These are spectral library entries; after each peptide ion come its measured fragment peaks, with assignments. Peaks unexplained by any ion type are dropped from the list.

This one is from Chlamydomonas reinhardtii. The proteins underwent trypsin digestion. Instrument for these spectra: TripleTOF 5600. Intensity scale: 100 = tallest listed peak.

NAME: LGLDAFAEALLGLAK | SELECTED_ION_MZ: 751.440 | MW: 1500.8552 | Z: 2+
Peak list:
171.1132 [33] b2
331.2389 [33] y3
399.2239 [67] b4
501.3398 [33] y5
685.4661 [33] y7
885.5443 [67] y9
888.4429 [67] b9
1001.5353 [33] b10
1032.6097 [100] y10
1218.6906 [100] y12
//
Estimated probability: 99%